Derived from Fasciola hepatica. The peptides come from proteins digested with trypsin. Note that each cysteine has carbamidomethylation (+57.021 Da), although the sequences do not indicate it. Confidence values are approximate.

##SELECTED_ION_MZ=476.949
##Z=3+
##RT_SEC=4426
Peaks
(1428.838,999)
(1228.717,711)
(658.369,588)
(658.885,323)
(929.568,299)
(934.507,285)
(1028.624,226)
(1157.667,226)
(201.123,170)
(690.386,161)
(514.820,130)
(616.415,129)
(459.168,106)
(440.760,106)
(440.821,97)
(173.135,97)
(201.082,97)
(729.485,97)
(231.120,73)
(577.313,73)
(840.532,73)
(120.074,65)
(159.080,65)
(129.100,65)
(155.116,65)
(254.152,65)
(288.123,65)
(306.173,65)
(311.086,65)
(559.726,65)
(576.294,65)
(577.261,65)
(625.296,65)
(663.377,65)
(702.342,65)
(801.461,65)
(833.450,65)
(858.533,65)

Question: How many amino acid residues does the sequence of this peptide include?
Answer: It has 13 residues.

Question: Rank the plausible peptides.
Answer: LSAEVAELEVIKK
Estimated confidence: almost certain, 99%

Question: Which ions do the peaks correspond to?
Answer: {"129.100": "y_1-H2O", "201.123": "b_2", "254.152": "b_3-H2O", "514.820": "y_9++", "616.415": "y_5", "658.369": "y_12++", "729.485": "y_6", "840.532": "y_7-H2O", "858.533": "y_7", "929.568": "y_8", "1028.624": "y_9", "1157.667": "y_10", "1228.717": "y_11", "1428.838": "p"}